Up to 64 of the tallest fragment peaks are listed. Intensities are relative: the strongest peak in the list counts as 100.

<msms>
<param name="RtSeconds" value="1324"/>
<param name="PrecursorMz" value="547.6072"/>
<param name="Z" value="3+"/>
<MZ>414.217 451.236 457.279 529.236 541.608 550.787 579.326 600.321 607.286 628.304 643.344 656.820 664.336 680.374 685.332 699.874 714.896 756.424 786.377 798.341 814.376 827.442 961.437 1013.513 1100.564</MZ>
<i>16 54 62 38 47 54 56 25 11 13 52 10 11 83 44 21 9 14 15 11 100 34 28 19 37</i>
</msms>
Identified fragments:
y3 +FER: 451.236
y4 +K: 579.326
y5 +T: 680.374
y6 +F: 827.442
y6^2: 414.217
y8 +GE: 1013.513
b4: 529.236
b5 +V: 628.304
b6 +G: 685.332
b7 +E: 814.376
b8 +F: 961.437
a7: 786.377
precursor-H2O^3: 541.608
Proposed sequence: NREEVGEFTKFER
Match confidence: 99%
PTMs: none | Chemical formula: C71H109N21O24 | Share of listed intensity explained: 63% | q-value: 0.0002 | Measured neutral mass: 1639.800 Da | Stretches of unproven order: N1-E4, F11-R13

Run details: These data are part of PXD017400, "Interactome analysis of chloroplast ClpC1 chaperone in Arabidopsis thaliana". The sample material stems from Arabidopsis thaliana. Recorded for this sample: material: rosette leaf, StrepTactin affinity eluate. The sample was digested using trypsin. The instrument was Q Exactive.